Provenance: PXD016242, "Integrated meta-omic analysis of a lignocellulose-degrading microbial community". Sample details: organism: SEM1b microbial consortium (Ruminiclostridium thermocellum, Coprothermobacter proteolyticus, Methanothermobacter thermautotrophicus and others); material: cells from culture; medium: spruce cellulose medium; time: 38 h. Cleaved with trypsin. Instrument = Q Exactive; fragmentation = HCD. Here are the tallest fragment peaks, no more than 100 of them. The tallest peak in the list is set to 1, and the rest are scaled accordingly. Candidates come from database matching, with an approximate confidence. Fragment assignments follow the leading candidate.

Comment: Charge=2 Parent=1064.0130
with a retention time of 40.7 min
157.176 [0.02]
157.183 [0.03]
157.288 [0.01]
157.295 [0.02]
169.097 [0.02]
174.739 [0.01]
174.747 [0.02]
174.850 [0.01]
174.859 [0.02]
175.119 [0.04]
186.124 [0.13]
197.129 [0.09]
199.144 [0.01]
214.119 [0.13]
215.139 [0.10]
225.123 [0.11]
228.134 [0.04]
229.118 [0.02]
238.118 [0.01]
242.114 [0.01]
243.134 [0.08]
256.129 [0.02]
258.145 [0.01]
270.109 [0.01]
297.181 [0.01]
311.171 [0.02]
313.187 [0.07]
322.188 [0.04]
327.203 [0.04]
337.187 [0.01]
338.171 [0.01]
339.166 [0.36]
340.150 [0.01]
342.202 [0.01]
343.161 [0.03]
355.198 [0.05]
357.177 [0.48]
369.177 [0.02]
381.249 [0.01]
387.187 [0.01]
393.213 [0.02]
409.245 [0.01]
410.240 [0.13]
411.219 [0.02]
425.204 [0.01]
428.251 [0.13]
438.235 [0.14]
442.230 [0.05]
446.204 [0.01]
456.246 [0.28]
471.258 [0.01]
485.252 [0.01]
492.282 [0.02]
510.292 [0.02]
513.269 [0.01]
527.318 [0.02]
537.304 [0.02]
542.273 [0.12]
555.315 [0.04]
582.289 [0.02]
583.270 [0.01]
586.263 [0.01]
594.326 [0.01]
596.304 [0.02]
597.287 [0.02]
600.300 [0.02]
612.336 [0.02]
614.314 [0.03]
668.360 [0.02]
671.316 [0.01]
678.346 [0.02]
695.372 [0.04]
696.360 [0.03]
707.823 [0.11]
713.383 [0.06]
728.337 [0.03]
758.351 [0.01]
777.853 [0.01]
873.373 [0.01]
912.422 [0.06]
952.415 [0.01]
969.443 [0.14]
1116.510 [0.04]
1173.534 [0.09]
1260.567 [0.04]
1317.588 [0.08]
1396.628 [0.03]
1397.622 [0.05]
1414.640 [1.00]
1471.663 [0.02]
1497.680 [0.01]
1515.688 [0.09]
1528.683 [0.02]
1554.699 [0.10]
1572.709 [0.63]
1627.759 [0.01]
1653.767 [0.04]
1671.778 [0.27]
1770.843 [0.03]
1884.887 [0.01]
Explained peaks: 175.12 (y1), 322.19 (y2), 485.25 (y3), 542.27 (y4), 671.32 (y5), 728.34 (y6), 912.42 (y8), 969.44 (y9), 1116.51 (y10), 1173.53 (y11), 1260.57 (y12), 1317.59 (y13), 1414.64 (y14), 707.82 (y14(2+)), 1515.69 (y15), 758.35 (y15(2+)), 1572.71 (y16), 1671.78 (y17), 1770.84 (y18), 1884.89 (y19), 243.13 (b2), 357.18 (b3), 456.25 (b4), 555.32 (b5), 612.34 (b6), 713.38 (b7), 952.42 (y9-NH3), 1396.63 (y14-H2O), 1397.62 (y14-NH3), 1497.68 (y15-H2O), 1554.70 (y16-H2O), 777.85 (y16-H2O(2+)), 1653.77 (y17-H2O), 225.12 (b2-H2O), 339.17 (b3-H2O), 340.15 (b3-NH3), 438.24 (b4-H2O), 537.30 (b5-H2O), 594.33 (b6-H2O), 695.37 (b7-H2O), 696.36 (b7-NH3), 215.14 (a2), 428.25 (a4), 527.32 (a5), 186.12 (NV-CO internal), 199.14 (VV internal), 214.12 (NV internal), 228.13 (IN internal), 238.12 (GTP-H2O internal), 242.11 (PGS internal), 256.13 (GTP internal), 258.15 (VGT internal), 313.19 (NVV internal), 327.20 (INV internal), 343.16 (TPGS internal), 355.20 (VGTP internal), 446.20 (PGSGF internal)
What it could be:
#1 EINVVGTPGSGFGPSGEGYFR - 0.99
Chemical formula: C95H139N25O31 | Monoisotopic mass: 2126.0069 Da | Precursor error: +2.1 ppm | Intensity explained: 86% | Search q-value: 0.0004 | Organism: Acetivibrio thermocellus | Order not fixed by the main ion series: E1-I2, P14-S15